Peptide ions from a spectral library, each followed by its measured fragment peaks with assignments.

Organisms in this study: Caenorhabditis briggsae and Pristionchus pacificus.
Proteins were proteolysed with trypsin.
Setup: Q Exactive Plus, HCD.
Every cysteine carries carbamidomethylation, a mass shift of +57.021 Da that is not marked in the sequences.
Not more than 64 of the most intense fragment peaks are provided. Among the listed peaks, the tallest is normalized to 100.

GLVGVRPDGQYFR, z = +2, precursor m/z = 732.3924
120.081	30	imm(F)
126.055	24	?
129.103	17	?
136.076	22	imm(Y)
143.118	16	a(2)
171.113	17	b(2)
175.119	64	y(1)
183.096	10	?
183.150	41	?
195.113	26	?
201.124	15	?
211.144	49	?
216.098	12	?
244.093	10	?
270.181	13	b(3)
282.182	18	?
284.089	10	?
305.160	11	y(2)-NH3
308.199	14	?
327.202	12	b(4)
345.217	20	?
398.278	10	?
432.257	17	?
452.220	54	?
480.780	20	?
511.245	12	y(8)-NH3++
529.305	38	?
529.808	43	?
555.168	11	?
577.833	46	?
578.334	62	?
582.374	16	b(6)
594.351	14	?
626.357	60	?
626.860	100	?
670.332	90	y(5)
674.889	34	?
675.386	73	?
711.377	9	?
714.866	21	?
722.854	48	?
723.371	38	?
723.877	41	prec-NH3++
774.451	44	?
786.410	16	?
794.454	95	b(8)
864.507	10	?
882.411	33	y(7)
887.454	12	?
903.431	41	?
960.552	26	?
961.521	18	b(10)-H2O
1021.482	15	y(8)-NH3
1057.606	30	?
1058.607	36	?
1142.593	14	b(11)
1154.655	12	?
1155.656	16	?
1177.575	18	y(10)-NH3
1251.708	14	?
1252.717	34	?
1253.702	13	?
1289.659	22	b(12)
1290.644	13	?
Probability: 0.99

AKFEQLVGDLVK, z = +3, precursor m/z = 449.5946
96.465	6	?
101.071	7	imm(Q)
102.056	7	imm(E)
120.081	18	imm(F)
129.066	4	?
129.102	29	y(1)-H2O
130.086	7	y(1)-NH3
147.113	19	y(1)
173.129	3	?
185.164	5	internal LV-CO
197.129	3	?
200.139	9	b(2)
213.160	4	internal LV
226.833	2	?
227.175	3	?
246.182	14	y(2)
249.124	3	internal FE-CO
258.145	4	?
268.129	3	?
272.125	8	internal VGD
277.118	8	internal FE
280.149	5	?
286.139	21	internal GDL
294.145	3	b(5)-NH3++
302.658	11	b(5)++
311.170	5	?
315.695	11	y(6)++
327.684	5	?
336.689	11	?
345.202	11	?
347.208	3	b(3)
357.214	8	?
359.200	3	b(6)++
359.267	10	y(3)
363.021	3	?
379.208	3	?
385.208	15	internal LVGD
405.176	9	internal FEQ
456.281	3	y(4)-H2O
458.242	7	b(4)-H2O
474.290	4	y(4)
476.250	5	b(4)
484.280	5	?
493.278	7	?
508.272	2	?
518.260	5	internal FEQL
531.314	100	y(5)
544.235	4	?
569.269	4	?
571.323	2	?
586.296	3	b(5)-H2O
587.283	8	b(5)-NH3
604.310	26	b(5)
630.382	55	y(6)
638.364	3	y(11)++
671.372	3	?
674.348	5	?
682.357	2	?
689.398	3	a(6)
699.381	6	b(6)-H2O
700.368	8	b(6)-NH3
717.391	28	b(6)
743.469	13	y(7)
784.461	3	?
Probability: 0.99

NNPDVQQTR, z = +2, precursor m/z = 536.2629
84.082	2	?
86.097	2	?
87.056	9	a(1)
88.040	4	imm(D)
96.463	2	?
96.469	2	?
110.072	2	?
115.087	7	?
120.048	7	?
129.103	4	?
138.055	2	?
143.082	8	?
149.045	4	?
167.056	27	?
170.056	2	?
175.119	7	y(1)
184.072	14	?
195.040	4	?
201.098	6	a(2)
212.067	16	b(2)-NH3
213.087	3	?
219.079	3	?
223.064	6	?
229.093	15	b(2)
239.096	10	?
240.095	2	?
259.074	2	?
276.167	2	y(2)
277.086	6	?
281.049	7	?
290.117	7	?
297.081	3	?
299.062	100	?
303.178	3	?
309.120	2	b(3)-NH3
344.977	3	?
359.029	13	?
404.225	3	y(3)
415.036	31	?
422.220	35	y(7)++
433.704	11	?
447.690	2	?
462.214	5	?
465.704	9	?
466.243	2	?
469.718	2	?
489.691	5	?
492.218	2	?
501.222	3	?
503.107	13	?
504.743	11	?
510.721	2	?
517.751	3	?
518.263	3	?
527.747	7	prec-NH3++
532.280	7	y(4)
567.293	6	?
631.353	7	y(5)
654.322	14	?
746.383	7	y(6)
783.361	19	?
843.434	31	y(7)
866.395	3	?
930.399	4	?
Probability: 0.99